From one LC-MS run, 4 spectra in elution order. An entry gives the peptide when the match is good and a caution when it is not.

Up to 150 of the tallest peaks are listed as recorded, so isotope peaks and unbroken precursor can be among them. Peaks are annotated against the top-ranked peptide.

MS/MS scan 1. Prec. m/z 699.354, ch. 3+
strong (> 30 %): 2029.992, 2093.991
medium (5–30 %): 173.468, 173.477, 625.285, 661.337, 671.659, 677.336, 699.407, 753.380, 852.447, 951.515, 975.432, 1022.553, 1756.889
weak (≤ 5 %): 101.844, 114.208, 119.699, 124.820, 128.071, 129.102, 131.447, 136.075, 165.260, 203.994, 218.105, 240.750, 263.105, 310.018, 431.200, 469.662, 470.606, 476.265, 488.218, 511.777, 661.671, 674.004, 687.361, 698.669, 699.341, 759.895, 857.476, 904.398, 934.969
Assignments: 753.380 = y6 | 852.447 = y7 | 975.432 = b8 | 1756.889 = y15 | 661.337 = y17^3+ | 951.515 = y8 | 1022.553 = y9 | 625.285 = y5 | 759.895 = y13^2+ | 661.671 = y17^3+ isotope | 904.398 = b7 | 263.105 = y2-H2O | 136.075 = Imm-Y | 511.777 = y9^2+ | 488.218 = b8^2+ | 476.265 = y8^2+
Top candidate: NPQTHYYAVAVVKKDTDF
Match confidence: firm

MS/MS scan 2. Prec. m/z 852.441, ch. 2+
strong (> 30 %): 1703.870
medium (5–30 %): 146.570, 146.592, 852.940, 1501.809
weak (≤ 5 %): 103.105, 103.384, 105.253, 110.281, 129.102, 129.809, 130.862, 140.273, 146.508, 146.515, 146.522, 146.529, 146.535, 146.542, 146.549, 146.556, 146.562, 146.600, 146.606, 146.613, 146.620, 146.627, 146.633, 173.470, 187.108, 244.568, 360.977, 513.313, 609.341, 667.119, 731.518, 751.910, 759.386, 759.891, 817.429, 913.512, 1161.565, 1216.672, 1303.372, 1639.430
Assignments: 1703.870 = precursor | 1501.809 = y14 | 1216.672 = y11 | 913.512 = y9 | 759.386 = b14^2+ | 187.108 = y2 | 513.313 = y5
Top candidate: SDVGEFRAVTELGRPA
Match confidence: tentative

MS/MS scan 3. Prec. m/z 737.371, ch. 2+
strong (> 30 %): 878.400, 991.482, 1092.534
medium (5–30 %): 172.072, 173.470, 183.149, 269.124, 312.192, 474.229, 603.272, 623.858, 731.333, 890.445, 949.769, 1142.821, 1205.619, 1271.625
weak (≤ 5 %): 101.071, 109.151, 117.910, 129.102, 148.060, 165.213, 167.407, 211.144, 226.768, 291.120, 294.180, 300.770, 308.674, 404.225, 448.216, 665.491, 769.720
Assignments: 1092.534 = y9 | 878.400 = y7 | 991.482 = y8 | 183.149 = int PI-CO | 1205.619 = y10 | 269.124 = b3 | 731.333 = y6 | 1271.625 = b11 | 312.192 = int PIT | 603.272 = y5 | 172.072 = b2 | 474.229 = y4 | 211.144 = int PI | 294.180 = int PIT-H2O | 101.071 = Imm-Q
Top candidate: GNPITIFQERDPS
Match confidence: firm

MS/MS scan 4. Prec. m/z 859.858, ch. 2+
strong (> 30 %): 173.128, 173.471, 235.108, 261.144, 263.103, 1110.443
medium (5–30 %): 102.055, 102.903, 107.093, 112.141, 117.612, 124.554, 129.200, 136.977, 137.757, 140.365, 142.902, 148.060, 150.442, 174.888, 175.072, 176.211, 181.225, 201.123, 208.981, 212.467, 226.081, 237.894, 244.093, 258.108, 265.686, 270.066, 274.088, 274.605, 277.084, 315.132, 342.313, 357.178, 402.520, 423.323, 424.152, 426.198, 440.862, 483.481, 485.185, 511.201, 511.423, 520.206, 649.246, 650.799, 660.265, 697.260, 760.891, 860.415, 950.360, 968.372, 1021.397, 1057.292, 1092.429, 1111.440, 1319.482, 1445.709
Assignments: 235.108 = a2 | 1110.443 = b10 | 261.144 = y2 | 263.103 = b2 | 950.360 = b8-H2O | 1021.397 = b9-H2O | 1092.429 = b10-H2O | 649.246 = b5 | 968.372 = b8 | 148.060 = y1 | 520.206 = b4 | 1111.440 = b10 isotope | 102.055 = Imm-E
Top candidate: DFEQEM(ox)ATAASSSSLE
Match confidence: good

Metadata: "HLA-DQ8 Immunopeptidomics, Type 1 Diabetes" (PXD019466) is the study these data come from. The sample was obtained from Homo sapiens. Conditions of this sample: material: B lymphoblastoid cells (EBV-transformed), HLA-DQ8 immunopurified peptides; extract: anti-HLA-DQ immunoaffinity, acid elution. Prep note: protease digestion skipped. Instrument: Orbitrap Fusion.